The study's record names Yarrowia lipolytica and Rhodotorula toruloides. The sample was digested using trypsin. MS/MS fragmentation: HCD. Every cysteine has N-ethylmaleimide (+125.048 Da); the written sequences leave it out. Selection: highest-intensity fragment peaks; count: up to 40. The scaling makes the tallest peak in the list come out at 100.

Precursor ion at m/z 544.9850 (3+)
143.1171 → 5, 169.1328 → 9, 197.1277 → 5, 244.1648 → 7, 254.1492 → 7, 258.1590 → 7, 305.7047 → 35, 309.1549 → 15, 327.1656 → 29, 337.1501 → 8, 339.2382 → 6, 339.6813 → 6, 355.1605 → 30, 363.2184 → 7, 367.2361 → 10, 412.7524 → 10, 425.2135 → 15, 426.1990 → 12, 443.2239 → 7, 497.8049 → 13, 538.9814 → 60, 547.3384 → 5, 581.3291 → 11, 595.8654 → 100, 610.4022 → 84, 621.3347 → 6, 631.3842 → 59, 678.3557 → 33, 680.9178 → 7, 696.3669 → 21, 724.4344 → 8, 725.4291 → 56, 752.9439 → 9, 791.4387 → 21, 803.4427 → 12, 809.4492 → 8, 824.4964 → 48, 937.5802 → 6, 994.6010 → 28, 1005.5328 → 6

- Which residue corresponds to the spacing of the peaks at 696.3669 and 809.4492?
  A difference of 113.0823 is observed; it matches leucine or isoleucine (L/I), residue mass 113.0841.

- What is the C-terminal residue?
  K, that is, lysine.

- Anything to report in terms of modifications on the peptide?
  Modifications to report: none.

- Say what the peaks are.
  244.1648: y2, 610.4022: y5, 305.7047: y5^2+, 725.4291: y6, 363.2184: y6^2+, 824.4964: y7, 412.7524: y7^2+, 937.5802: y8, 994.6010: y9, 497.8049: y9^2+, 547.3384: y10^2+, 595.8654: y11^2+, 631.3842: y12^2+, 680.9178: y13^2+, 724.4344: y14^2+, 752.9439: y15^2+, 443.2239: b5, 696.3669: b8, 809.4492: b9, 355.1605: b4-17, 425.2135: b5-18, 426.1990: b5-17, 621.3347: b7-18, 678.3557: b8-18, 791.4387: b9-18, 1005.5328: b11-18, 538.9814: p-18^3+, 169.1328: internal-PV-28, 197.1277: internal-PV, 254.1492: internal-PVG, 367.2361: internal-VAPV, 581.3291: internal-PVGIVD

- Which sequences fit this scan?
  QGSVAPVGIVDPLRPK 0.99

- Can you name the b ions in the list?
  b5, b8 and b9.